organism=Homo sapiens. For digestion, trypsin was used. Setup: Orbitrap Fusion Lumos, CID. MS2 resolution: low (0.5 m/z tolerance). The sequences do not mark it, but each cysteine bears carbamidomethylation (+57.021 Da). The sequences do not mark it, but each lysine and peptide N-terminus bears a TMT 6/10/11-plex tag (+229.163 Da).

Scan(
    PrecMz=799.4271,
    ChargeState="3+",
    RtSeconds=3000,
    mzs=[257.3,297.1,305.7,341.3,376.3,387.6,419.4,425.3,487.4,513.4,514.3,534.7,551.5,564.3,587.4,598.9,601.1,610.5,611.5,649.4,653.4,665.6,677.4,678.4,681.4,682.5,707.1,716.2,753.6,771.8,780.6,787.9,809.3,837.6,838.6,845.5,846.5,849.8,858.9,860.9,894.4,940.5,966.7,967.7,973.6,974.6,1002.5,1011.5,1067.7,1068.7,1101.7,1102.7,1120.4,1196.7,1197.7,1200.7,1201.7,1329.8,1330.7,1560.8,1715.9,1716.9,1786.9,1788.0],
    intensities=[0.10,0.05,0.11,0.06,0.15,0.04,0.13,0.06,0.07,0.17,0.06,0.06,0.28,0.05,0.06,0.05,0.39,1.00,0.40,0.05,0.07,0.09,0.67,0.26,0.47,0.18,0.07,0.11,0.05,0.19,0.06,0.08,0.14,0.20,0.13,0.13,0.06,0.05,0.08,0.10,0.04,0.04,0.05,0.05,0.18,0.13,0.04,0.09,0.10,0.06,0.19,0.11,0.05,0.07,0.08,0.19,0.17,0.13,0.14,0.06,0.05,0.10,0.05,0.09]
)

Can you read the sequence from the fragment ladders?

The precursor appears at m/z 799.4271 with charge 3+; its neutral mass is 2395.259 Da.

y ions read from the C-terminal end; the starting point is water plus a proton (19.018):
y2 513.4: +494.4 = possibly H + K(+229.16)
y3 610.5: +97.1 = P
y4 681.4: +70.9 = A
y5 780.6: +99.2 = V
y6 837.6: +57.0 = G
y7 966.7: +129.1 = E
y8 1067.7: +101.0 = T
y9 1196.7: +129.0 = E
The gap from the last y ion to the whole peptide (MH+) is 1199.6, which corresponds to an unread stretch

From the N-terminus, the b series, with one proton (1.007) as its origin:
b? 564.3: +563.3 = an unread stretch
b? 677.4: +113.1 = L/I
b? 845.5: +168.1 = possibly A + P
b? 973.6: +128.1 = Q
b? 1101.7: +128.1 = Q
b? 1200.7: +99.0 = V
b? 1329.8: +129.1 = E
b? 1715.9: +386.1 = an unread stretch
b? 1786.9: +71.0 = A
Interval from the last b ion to the full peptide (MH+ less H2O): 591.4 = an unread stretch

Together the steps give (563.3 Da)L(168.1 Da)QQVETEGVAP(494.4 Da), with each open stretch written as its mass. I and L are not distinguished.

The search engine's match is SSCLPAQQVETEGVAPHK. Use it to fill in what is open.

563.3 Da is (+229.16)-SSC(+57.02), whose residues add up to 563.258.
168.1 Da is PA, whose residues add up to 168.090.
494.4 Da is HK(+229.16), whose residues add up to 494.317.
The whole peptide comes to 2395.257 Da, against 2395.259 measured.

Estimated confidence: 0.99
Peaks accounted for:
- y2++, 257.3
- y3++, 305.7
- y4++, 341.3
- y1+ or a2+, 376.3
- y6++, 419.4
- b7++, 487.4
- y2+, 513.4
- y2+ isotope, 514.3
- b8++, 551.5
- b3+, 564.3
- y9++, 598.9
- b9++, 601.1
- y3+, 610.5
- y3+ isotope, 611.5
- a4+, 649.4
- b10++, 665.6
- b4+, 677.4
- b4+ isotope, 678.4
- y4+, 681.4
- y4+ isotope, 682.5
- b11-H2O++, 707.1
- b11++, 716.2
- y5+, 780.6
- b13++, 809.3
- y6+, 837.6
- y6+ isotope, 838.6
- b6+, 845.5
- b6+ isotope, 846.5
- y14++, 860.9
- y7+, 966.7
- b7+, 973.6
- b7+ isotope, 974.6
- y8+, 1067.7
- y8+ isotope, 1068.7
- b8+, 1101.7
- b8+ isotope, 1102.7
- y9+, 1196.7
- b9+, 1200.7
- b9+ isotope, 1201.7
- b10+, 1329.8
- b14+, 1715.9
- b15+, 1786.9